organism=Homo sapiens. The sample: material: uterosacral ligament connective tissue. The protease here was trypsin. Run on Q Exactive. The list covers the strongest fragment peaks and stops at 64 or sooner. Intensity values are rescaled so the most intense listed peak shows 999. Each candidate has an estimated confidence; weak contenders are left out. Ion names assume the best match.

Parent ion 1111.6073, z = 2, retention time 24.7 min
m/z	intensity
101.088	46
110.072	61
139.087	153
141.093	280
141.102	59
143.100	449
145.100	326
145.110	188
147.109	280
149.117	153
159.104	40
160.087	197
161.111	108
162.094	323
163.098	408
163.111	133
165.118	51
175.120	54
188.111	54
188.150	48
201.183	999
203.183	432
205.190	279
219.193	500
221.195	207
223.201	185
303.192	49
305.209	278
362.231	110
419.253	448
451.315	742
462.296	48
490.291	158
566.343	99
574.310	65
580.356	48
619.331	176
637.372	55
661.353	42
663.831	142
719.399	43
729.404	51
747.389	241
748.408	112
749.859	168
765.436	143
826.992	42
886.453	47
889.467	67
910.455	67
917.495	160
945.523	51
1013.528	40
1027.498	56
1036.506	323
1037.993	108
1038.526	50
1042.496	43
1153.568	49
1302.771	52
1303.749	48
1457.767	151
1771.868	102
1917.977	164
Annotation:
451.315 y1
566.343 y2
637.372 y3
765.436 y4
419.253 b1
490.291 b2
619.331 b3
747.389 b4
910.455 b5
1457.767 b7
886.453 b10++
748.408 y4-NH3
462.296 a2
719.399 a4
305.209 whole tag
Potential peptides:
1. [+304.2054]-NAEQYK[+304.2054]DQADK[+304.2054]	0.99
Theoretical neutral mass: 2221.2107 Da
Error: -4.8 ppm
Share of listed intensity explained: 26%
Bonds covered: 9 of 10
Protein: Myosin-9 (MYH9, P35579)
Location: 1857-1867
Organism: Homo sapiens
Measured neutral mass: 2221.200 Da